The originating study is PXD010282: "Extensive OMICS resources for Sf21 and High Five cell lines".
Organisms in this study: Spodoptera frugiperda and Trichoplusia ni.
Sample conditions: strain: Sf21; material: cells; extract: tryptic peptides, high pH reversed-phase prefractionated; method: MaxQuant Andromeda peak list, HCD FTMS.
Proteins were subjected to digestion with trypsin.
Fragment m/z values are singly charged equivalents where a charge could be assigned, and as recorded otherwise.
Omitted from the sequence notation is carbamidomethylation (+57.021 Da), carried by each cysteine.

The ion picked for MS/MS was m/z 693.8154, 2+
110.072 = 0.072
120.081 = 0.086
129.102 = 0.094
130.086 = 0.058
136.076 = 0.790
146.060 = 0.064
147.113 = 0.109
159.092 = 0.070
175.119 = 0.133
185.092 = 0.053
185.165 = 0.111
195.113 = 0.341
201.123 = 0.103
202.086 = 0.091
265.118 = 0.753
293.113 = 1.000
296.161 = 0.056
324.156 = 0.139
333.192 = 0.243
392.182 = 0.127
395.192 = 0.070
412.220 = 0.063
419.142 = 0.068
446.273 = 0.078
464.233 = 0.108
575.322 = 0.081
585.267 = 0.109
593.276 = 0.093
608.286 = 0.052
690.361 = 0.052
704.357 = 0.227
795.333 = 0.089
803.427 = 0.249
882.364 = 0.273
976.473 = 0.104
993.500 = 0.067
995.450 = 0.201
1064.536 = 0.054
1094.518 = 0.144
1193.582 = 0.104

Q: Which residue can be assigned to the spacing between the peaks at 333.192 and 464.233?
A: The match is methionine (M): gap 131.041, residue mass 131.040.

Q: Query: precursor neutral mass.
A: 1385.616 Da = 2 × (m/z − 1.00728).

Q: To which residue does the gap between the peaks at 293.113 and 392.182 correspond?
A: The residue mass of valine (V) is 99.068, which matches the gap of 99.069.

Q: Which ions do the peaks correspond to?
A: {"y1 +K": 147.113, "y2 +W": 333.192, "y3 +M": 464.233, "y4 +E": 593.276, "y6 +SD": 795.333, "y7 +S": 882.364, "y8 +L": 995.450, "y9 +V": 1094.518, "b2 +YE": 293.113, "b3 +V": 392.182, "y1-H2O": 129.102, "y1-NH3": 130.086, "a2": 265.118, "internal LS": 201.123, "internal SSDE": 419.142, "Y immonium": 136.076, "W immonium": 159.092}

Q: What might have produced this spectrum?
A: YEVLSSDEMWK
Est. probability: 0.99